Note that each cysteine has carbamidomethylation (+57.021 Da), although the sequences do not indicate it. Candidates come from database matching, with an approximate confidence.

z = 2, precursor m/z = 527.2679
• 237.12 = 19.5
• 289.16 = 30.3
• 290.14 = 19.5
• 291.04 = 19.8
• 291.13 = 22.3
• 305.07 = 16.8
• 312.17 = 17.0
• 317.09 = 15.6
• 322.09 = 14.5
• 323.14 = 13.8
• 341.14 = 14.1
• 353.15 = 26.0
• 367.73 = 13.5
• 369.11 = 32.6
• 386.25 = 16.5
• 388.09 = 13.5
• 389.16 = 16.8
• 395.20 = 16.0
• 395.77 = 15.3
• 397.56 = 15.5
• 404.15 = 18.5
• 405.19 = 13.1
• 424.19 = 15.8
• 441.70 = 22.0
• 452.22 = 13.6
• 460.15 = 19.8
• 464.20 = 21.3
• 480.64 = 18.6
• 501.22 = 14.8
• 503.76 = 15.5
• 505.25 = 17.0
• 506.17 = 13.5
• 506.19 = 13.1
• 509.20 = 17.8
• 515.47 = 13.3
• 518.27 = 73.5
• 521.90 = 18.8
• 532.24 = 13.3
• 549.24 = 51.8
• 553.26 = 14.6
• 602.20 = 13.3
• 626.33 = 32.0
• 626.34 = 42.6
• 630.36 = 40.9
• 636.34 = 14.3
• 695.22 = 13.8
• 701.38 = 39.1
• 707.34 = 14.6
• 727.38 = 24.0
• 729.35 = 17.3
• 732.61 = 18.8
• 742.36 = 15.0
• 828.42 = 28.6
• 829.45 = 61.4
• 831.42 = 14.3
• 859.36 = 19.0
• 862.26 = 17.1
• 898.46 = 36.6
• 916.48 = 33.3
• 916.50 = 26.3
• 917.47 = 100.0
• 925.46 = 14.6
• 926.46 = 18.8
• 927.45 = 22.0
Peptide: HSQAIVENR
Chance of being right: 99%
Modifications: none
Theoretical neutral mass: 1052.5363 Da
Backbone bonds with an ion: 6 of 8
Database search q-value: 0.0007
Order not shown by the fragments: I5-V6, N8-R9
Peak assignments: 518.27 -> precursor-H2O++, 829.45 -> y7, 630.36 -> y5, 701.38 -> y6, 898.46 -> y8-H2O, 916.48 -> y8, 289.16 -> y2, 353.15 -> b3, 424.19 -> b4, 636.34 -> b6

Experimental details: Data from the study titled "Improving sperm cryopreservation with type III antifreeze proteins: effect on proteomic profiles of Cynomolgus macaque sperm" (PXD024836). Recorded for this sample: organism: Macaca fascicularis; material: sperm. The protein sample was treated with trypsin for digestion. MS instrument: timsTOF Pro.